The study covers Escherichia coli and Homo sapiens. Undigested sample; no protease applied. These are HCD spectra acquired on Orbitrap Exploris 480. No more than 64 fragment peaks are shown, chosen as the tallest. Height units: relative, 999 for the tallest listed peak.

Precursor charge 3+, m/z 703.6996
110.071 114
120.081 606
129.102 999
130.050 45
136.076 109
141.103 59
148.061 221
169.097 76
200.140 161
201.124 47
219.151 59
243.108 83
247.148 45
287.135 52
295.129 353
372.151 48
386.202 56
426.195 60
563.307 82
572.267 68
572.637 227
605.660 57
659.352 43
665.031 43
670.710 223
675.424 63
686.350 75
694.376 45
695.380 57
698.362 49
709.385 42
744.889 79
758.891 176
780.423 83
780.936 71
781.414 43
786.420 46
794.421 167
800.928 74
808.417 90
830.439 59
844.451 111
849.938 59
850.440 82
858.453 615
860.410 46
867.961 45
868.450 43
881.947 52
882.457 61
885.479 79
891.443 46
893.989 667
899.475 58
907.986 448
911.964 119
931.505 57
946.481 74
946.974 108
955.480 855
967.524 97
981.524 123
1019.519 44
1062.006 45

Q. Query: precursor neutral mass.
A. 2108.077 Da, found by subtracting 1.00728 from the m/z and multiplying the difference by 3.

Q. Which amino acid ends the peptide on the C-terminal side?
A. Glutamate (E).

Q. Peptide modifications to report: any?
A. No modification to report.

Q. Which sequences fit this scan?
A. AKSYNEQRIRQNVQVFE 0.99

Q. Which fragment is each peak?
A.
imm. F: 120.08
y1-H2O: 130.05
imm. Y: 136.08
y1: 148.06
b2: 200.14
internal-QN: 243.11
y2: 295.13
internal-NEQ: 372.15
b12++: 744.89
b13++: 794.42
y13++: 830.44
b14-NH3++: 849.94
b14-NH3++ 13C: 850.44
b14++: 858.45
b15-NH3++: 899.48
b15++: 907.99
y14++: 911.96
y15-H2O++: 946.48
y15-NH3++: 946.97
y15++: 955.48
b16++: 981.52
y8: 1019.52

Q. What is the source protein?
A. Aldo-keto reductase family 1 member C1 (AKR1C1, Q04828, Homo sapiens), residues 269 to 285 (not unique: other genes encoding it, 2).

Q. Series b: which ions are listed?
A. b2, b12, b13, b14, b15 and b16.